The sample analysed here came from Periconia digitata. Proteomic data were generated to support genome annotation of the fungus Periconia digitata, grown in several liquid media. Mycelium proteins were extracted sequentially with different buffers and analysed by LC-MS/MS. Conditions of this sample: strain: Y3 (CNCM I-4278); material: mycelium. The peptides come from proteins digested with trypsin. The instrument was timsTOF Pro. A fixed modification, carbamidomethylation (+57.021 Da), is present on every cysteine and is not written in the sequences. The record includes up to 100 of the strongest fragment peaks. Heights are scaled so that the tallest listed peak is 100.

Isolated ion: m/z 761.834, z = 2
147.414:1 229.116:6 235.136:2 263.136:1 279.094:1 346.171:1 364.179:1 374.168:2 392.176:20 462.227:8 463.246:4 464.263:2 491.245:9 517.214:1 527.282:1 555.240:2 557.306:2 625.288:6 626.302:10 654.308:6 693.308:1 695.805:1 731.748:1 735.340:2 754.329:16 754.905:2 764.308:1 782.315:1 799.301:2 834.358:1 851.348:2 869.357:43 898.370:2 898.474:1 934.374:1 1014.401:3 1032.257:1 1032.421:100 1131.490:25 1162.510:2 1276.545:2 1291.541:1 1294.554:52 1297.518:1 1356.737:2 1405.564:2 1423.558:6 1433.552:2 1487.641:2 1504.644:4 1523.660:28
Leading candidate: VEYVYDEYTEGR
Est. probability: 99%
Alternative assignments: none
Monoisotopic mass: 1521.6624 Da
Backbone bonds with an ion: 8 of 11
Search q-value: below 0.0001
Protein: Carboxypeptidase (PDIGIT_LOCUS3451, A0A9W4XJ54)
Protein positions: 334-345
Stretches of unproven order: V1-E2, T9-E10, G11-R12
Fragment matches: [(462.227, "y4"), (625.288, "y5"), (754.329, "y6"), (869.357, "y7"), (1032.421, "y8"), (1131.490, "y9"), (1294.554, "y10"), (229.116, "b2"), (392.176, "b3"), (491.245, "b4"), (654.308, "b5"), (898.370, "b7"), (1291.541, "b10"), (851.348, "y7-H2O"), (1014.401, "y8-H2O"), (1276.545, "y10-H2O"), (1405.564, "y11-H2O"), (374.168, "b3-H2O"), (364.179, "a3"), (263.136, "internal-YV"), (279.094, "internal-YD"), (555.240, "internal-EYVY")]